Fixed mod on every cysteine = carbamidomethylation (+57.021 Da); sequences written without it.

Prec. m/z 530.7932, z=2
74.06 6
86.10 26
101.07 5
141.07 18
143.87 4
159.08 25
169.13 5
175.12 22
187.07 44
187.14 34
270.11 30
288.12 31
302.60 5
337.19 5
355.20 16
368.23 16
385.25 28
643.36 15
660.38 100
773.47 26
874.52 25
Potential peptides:
1. GETIQFPLR - very strong
Theoretical neutral mass: 1059.5713 Da
Precursor error: +0.5 ppm
Intensity explained: 82%
Cleavages seen: 5 of 8
Identified fragments: {"74.06": "imm(T)", "86.10": "imm(L/I)", "101.07": "imm(Q)", "159.08": "a2", "175.12": "y1", "187.07": "b2", "270.11": "b3-H2O", "288.12": "b3", "368.23": "y3-NH3", "385.25": "y3", "643.36": "y5-NH3", "660.38": "y5", "773.47": "y6", "874.52": "y7"}

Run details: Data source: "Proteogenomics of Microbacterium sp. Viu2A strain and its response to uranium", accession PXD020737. Taxonomy: Microbacterium sp. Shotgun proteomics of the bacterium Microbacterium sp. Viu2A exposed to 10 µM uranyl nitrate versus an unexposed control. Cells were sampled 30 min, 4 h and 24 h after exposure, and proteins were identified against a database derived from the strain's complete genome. Sample details: strain: Viu2A. Protease for the digest: trypsin. Spectra were acquired on Q Exactive HF.